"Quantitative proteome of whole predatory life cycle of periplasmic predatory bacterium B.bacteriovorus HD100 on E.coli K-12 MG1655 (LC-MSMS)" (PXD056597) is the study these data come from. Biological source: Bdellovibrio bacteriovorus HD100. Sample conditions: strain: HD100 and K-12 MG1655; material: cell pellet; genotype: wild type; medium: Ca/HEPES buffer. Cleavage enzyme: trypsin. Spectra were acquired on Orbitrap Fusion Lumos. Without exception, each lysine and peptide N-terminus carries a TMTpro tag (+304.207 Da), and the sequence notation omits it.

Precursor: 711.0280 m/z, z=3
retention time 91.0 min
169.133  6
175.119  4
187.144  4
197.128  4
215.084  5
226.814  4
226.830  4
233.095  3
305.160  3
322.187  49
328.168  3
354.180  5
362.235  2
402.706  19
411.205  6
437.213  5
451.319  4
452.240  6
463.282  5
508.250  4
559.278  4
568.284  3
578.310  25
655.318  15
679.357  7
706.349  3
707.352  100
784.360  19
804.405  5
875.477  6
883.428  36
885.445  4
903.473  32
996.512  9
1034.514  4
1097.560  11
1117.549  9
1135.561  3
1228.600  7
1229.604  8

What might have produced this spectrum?
- GTDEPVMTIVEFADFR, 99%

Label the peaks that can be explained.
mz,ion
707.352,b4
322.187,y2
883.428,y7
903.473,b6
578.310,b3
784.360,y6
655.318,y5
1097.560,y9
996.512,y8
1117.549,b8-H2O
1229.604,y10 iso1
1228.600,y10
679.357,a4
169.133,internal PV-CO
875.477,a6
804.405,b5
215.084,internal MT-H2O
437.213,y3
463.282,b2
508.250,y4
197.128,internal PV
1034.514,b7
175.119,y1
305.160,y2-NH3
328.168,internal PVM
233.095,internal MT
1135.561,b8
362.235,b1

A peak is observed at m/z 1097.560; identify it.
Ion y9 is the peak at m/z 1097.560: the last 9 residues (TIVEFADFR), charge 1+.

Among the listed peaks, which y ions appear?
y1, y2, y3, y4, y5, y6, y7, y8, y9 and y10.

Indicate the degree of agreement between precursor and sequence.
The computed m/z is 711.0282; the error is therefore -0.3 ppm.

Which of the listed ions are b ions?
b1, b2, b3, b4, b5, b6, b7 and b8.